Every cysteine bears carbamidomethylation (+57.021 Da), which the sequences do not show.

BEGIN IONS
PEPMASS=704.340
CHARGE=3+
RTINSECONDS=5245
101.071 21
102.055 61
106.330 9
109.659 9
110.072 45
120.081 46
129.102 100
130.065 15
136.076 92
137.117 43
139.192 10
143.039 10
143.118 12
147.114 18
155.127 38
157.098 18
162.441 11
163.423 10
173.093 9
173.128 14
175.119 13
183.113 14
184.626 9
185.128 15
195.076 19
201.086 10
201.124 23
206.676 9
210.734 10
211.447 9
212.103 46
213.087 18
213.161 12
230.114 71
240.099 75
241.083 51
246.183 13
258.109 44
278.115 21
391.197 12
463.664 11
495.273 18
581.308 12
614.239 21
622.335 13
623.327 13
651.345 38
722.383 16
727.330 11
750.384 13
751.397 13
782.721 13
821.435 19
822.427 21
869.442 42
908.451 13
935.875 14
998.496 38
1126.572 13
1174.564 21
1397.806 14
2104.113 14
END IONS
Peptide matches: {"QEPGSNEEIKEFAAGYNVK isolated at M+1": 0.85, "something unlisted": 0.15}
Intensity explained: 51%; Bonds covered: 8 of 18; Species: Homo sapiens; Measured neutral mass: 2109.998 Da (M+1 peak)
Identified fragments:
101.071,a1
102.055,immonium E
120.081,immonium F
129.102,y1-H2O
136.076,immonium Y
147.114,y1
230.114,a2
240.099,b2-H2O
241.083,b2-NH3
246.183,y2
258.109,b2
614.239,PGSNEE internal
651.345,y6
722.383,y7
869.442,y8
998.496,y9
1126.572,y10

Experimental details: The biological source of the sample is Homo sapiens. The proteins were cleaved with trypsin. Spectra were acquired by HCD fragmentation.